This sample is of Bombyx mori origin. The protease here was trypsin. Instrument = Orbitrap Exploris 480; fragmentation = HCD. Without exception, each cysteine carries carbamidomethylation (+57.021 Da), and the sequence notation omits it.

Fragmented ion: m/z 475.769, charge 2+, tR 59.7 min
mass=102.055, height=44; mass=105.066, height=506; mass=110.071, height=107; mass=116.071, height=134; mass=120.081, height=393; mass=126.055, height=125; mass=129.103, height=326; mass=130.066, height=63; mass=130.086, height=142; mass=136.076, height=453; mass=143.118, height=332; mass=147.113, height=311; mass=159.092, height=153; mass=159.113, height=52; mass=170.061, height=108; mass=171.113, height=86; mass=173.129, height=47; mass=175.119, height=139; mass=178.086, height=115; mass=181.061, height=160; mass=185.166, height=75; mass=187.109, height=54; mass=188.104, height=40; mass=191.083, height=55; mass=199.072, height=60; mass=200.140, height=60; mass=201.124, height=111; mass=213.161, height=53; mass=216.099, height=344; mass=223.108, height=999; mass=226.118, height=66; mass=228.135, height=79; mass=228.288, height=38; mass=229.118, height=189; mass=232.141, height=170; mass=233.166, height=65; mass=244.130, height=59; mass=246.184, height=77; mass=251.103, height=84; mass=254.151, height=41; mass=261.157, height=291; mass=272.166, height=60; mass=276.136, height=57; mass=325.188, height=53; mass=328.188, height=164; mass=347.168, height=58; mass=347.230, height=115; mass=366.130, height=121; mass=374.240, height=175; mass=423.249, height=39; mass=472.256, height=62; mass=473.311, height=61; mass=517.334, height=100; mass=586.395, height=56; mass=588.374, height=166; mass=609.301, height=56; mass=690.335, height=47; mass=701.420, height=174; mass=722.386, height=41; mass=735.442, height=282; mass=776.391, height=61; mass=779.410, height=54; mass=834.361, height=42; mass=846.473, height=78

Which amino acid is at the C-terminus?
Lysine (K)

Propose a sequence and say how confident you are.
- SQFAGLTVK (confident, 99%)

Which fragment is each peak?
Imm-F (120.081); y1-H2O (129.103); y1-NH3 (130.086); y1 (147.113); a2 (188.104); b2-NH3 (199.072); b2 (216.099); y2 (246.184); FAG internal (276.136); y3 (347.230); y8-H2O++ (423.249); y5 (517.334); y6 (588.374); y7 (735.442); y8-NH3 (846.473)
Likely co-fragmented peptide: SYDLVINK [z=2] - b2 (251.103); y2 (261.157); b3 (366.130); y3 (374.240); y4 (473.311); y5 (586.395); y6 (701.420)